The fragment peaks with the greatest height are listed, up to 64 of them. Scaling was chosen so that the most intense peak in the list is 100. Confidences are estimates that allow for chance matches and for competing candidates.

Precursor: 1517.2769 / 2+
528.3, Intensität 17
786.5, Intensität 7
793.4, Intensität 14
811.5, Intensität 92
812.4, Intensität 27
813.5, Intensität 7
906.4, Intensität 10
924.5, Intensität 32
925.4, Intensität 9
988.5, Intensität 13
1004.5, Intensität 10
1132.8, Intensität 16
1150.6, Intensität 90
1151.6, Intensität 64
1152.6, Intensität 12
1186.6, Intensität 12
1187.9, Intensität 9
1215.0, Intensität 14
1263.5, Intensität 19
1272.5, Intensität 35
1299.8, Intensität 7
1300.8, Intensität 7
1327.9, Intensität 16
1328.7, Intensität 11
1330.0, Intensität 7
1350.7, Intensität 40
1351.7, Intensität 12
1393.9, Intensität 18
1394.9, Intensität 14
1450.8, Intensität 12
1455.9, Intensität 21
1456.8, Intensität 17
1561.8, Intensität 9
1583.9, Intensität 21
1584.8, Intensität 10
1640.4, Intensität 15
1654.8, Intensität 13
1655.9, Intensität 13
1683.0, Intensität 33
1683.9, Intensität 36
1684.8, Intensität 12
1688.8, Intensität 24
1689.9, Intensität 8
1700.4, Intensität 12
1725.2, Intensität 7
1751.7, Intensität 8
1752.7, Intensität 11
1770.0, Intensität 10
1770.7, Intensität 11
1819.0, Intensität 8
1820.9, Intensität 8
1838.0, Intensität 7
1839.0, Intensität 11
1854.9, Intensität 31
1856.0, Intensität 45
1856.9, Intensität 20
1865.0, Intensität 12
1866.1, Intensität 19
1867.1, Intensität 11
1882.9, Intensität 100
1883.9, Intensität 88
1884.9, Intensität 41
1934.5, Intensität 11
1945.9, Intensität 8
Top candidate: FQVDNNNRLLLQQVSLPELPGEYSMK picked at isotope +1
Assignment confidence: moderate
Close rivals: none found
Measured neutral mass: 3032.539 Da (M+1 peak)
Ion assignments: 528.3 is y4 | 811.5 is y7 | 924.5 is y8 | 1150.6 is y10 | 1350.7 is y12 | 1819.0 is y16 | 1272.5 is y22^2 | 1330.0 is y23^2 | 988.5 is b8 | 1327.9 is b11 | 1455.9 is b12 | 1583.9 is b13 | 1683.0 is b14 | 1770.0 is b15 | 1882.9 is b16 | 793.4 is y7-H2O | 906.4 is y8-H2O | 1688.8 is y15-NH3 | 1865.0 is b16-H2O | 1866.1 is b16-NH3 | 1186.6 is a10 | 1299.8 is a11 | 812.4 is y7 M+1 | 925.4 is y8 M+1 | 1151.6 is y10 M+1 | 1351.7 is y12 M+1 | 1456.8 is b12 M+1 | 1584.8 is b13 M+1 | 1683.9 is b14 M+1 | 1689.9 is y15-NH3 M+1 | 1867.1 is b16-NH3 M+1 | 1883.9 is b16 M+1

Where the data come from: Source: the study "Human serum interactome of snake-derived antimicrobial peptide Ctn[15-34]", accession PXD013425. The specimen is from Homo sapiens. Peptides were produced with trypsin as the protease. The spectra come from LTQ Orbitrap Velos, and fragmentation was by CID. Fragment tolerance: 0.5 m/z.